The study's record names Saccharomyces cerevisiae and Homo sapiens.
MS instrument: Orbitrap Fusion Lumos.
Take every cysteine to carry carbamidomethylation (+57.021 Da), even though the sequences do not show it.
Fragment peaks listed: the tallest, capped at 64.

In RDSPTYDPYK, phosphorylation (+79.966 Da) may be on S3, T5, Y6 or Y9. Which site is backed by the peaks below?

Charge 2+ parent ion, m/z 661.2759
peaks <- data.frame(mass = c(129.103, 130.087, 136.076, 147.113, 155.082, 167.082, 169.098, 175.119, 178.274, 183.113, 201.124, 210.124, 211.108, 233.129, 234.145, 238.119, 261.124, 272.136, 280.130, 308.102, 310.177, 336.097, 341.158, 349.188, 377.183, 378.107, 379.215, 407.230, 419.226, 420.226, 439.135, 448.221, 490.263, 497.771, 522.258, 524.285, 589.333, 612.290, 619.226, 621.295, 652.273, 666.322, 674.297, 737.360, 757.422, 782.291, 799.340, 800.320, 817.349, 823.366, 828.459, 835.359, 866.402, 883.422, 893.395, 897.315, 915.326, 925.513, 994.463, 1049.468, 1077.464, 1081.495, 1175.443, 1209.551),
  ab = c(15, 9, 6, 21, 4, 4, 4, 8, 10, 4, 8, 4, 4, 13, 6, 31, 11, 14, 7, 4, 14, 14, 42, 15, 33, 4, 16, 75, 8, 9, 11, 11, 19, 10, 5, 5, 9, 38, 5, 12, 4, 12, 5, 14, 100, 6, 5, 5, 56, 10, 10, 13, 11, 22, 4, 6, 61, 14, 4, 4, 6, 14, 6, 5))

The site is S3: RDS(+79.97)PTYDPYK. It is S3, and not T5, that fits b3+ at 439.135 and y7+ at 883.422. Judged by b3+ at 439.135 and y7+ at 883.422, the fit is to S3 and not to Y6. S3, not Y9, is consistent with y3+ at 407.230, y7+ at 883.422 and b7+ at 915.326.

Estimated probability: 0.99
Annotated peaks: y1+ at 147.113; y2+ at 310.177; y3+ at 407.230; y4+ at 522.258; y7+ at 883.422; b2+ at 272.136; b3+ at 439.135; b7+ at 915.326; b9+ at 1175.443; y1-H2O+ at 129.103; y1-NH3+ at 130.087; y7-NH3+ at 866.402; b3-H3PO4+ at 341.158; b5-H2O+ at 619.226; b6-H2O+ at 782.291; b7-H3PO4+ at 817.349; b7-H2O+ at 897.315; b9-H3PO4+ at 1077.464; prec-H3PO4++ at 612.290; prec-H2O++ at 652.273; PY-CO internal at 233.129; PY internal at 261.124; imm(Y) at 136.076